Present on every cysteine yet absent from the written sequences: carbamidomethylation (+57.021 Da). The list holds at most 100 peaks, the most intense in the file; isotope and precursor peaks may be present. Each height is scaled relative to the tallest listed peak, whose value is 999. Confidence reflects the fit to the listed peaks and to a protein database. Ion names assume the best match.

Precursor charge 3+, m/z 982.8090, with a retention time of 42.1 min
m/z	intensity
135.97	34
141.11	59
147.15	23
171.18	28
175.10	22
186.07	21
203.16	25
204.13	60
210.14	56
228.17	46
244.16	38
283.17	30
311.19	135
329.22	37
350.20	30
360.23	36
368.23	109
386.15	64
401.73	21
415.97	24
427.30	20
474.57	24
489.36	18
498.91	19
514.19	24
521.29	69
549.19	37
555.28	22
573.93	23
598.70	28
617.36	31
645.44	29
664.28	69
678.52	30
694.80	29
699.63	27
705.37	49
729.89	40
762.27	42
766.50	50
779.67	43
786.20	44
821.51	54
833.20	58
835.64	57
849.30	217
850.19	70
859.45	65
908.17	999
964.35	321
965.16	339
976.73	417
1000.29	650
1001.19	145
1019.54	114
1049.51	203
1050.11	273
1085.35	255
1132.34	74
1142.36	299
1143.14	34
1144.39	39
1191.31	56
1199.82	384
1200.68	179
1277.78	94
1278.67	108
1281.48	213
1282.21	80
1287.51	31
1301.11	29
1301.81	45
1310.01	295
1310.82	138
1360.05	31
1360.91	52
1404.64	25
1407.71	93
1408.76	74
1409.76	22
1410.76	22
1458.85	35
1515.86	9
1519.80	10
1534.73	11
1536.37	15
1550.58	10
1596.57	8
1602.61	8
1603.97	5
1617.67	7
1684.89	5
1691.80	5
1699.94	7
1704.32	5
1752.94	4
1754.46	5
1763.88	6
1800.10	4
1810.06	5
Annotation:
y1 +K: 147.15
y3 +NV: 360.23
y5 +KE: 617.36
y16^2+: 859.45
y17^2+ +P: 908.17
y18^2+ +L: 964.35
y19^2+ +A: 1000.29
y20^2+ +V: 1049.51
y21^2+ +A: 1085.35
y22^2+ +N: 1142.36
y23^2+ +D: 1199.82
y24^2+ +Y: 1281.48
y25^2+ +G: 1310.01
y26^2+ +T: 1360.05
b2 +[Delta:H(2)C(2)]-GG: 141.11
b4 +ST: 329.22
b5 +G: 386.15
b6 +Y: 549.19
b7 +D: 664.28
b9 +NA: 849.30
b11 +VA: 1019.54
b12 +L: 1132.34
b3-H2O: 210.14
b4-H2O: 311.19
b5-H2O: 368.23
p-H2O^3+: 976.73
Y immonium: 135.97
b9 isotope: 850.19
Top candidate: [Delta:H(2)C(2)]-GGSTGYDNAVALPAGGRGDEEELSKENVK
Match probability: 85%
Competing matches: none
Precursor error: +1.7 ppm

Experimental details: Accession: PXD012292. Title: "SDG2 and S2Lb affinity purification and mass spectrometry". Organism(s): Arabidopsis thaliana. Affinity purification-mass spectrometry was used to identify proteins interacting with the Arabidopsis histone H3K4 methyltransferase SDG2 and the COMPASS-like subunit S2Lb. Immunoprecipitates from myc-SDG2 and S2Lb-GFP expressing seedlings were compared with wild-type seedling controls across biological replicates. Recorded for this sample: material: seedlings; time: 10 days old. Enzyme used for proteolysis: trypsin. Acquisition was done on Orbitrap Fusion. Fragments were measured at unit resolution, so match them within 0.5 m/z.